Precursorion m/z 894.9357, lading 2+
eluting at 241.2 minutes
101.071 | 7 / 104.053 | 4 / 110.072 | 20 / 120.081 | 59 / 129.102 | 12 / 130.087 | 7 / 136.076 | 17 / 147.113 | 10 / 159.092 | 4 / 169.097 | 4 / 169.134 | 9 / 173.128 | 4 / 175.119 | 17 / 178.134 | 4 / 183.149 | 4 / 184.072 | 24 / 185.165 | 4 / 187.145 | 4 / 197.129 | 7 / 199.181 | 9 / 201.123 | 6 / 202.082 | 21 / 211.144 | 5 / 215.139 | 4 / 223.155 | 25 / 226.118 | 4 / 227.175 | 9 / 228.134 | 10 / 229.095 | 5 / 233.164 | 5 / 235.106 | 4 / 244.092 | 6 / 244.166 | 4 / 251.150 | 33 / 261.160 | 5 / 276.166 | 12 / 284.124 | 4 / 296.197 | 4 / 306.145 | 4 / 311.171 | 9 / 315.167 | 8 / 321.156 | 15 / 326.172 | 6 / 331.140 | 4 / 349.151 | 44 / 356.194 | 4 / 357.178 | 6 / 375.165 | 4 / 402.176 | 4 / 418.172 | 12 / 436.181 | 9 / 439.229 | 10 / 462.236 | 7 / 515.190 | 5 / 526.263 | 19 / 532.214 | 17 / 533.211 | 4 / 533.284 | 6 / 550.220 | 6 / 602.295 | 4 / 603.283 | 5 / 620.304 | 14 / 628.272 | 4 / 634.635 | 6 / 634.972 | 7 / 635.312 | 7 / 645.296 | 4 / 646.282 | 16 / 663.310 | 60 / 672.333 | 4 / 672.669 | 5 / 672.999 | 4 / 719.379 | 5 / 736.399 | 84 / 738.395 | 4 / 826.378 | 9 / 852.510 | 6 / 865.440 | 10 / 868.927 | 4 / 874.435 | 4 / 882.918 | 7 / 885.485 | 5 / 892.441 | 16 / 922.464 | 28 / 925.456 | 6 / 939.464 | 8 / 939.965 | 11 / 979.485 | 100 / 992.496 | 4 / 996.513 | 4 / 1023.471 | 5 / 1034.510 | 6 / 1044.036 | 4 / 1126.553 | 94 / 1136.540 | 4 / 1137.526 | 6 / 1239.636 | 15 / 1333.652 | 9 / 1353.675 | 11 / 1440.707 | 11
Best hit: [Carbamyl]-SAFSNLFGGEPLSYTR
Probability correct: 99%
Mods: carbamylation on the N-terminus; Calculated monoisotopic mass: 1787.8479 Da; Precursor mass error: +5.0 ppm; Intensity explained: 66%; Bonds covered: 13 of 15; Source protein: Transferrin receptor protein 1 (TFRC, P02786); Residues: 7-22; Protein's organism: Homo sapiens; Residues the ladder does not order: S1-A2, P11-L12
Peak assignments: 120.081 = imm(F); 136.076 = imm(Y); 173.128 = LS-CO internal; 175.119 = y(1); 183.149 = PL-CO internal; 184.072 = b(2)-H2O; 201.123 = LS internal; 202.082 = b(2); 211.144 = PL internal; 228.134 = NL internal; 233.164 = LF-CO internal; 235.106 = FS internal; 244.092 = GGE internal; 261.160 = LF internal; 276.166 = y(2); 284.124 = GEP internal; 306.145 = AFS internal; 315.167 = SNL internal; 321.156 = a(3); 331.140 = b(3)-H2O; 349.151 = b(3); 418.172 = b(4)-H2O; 436.181 = b(4); 439.229 = y(3); 462.236 = FSNL internal; 526.263 = y(4); 532.214 = b(5)-H2O; 550.220 = b(5); 635.312 = a(6); 645.296 = b(6)-H2O; 646.282 = b(6)-NH3; 663.310 = b(6); 736.399 = y(6); 865.440 = y(7); 922.464 = y(8); 979.485 = y(9); 1126.553 = y(10); 1239.636 = y(11); 1353.675 = y(12); 1440.707 = y(13)

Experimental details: The sample was sourced from Homo sapiens. The sample: material: cell line; strain: KURAMOCHI. Digest: trypsin. The fragmentation method was HCD.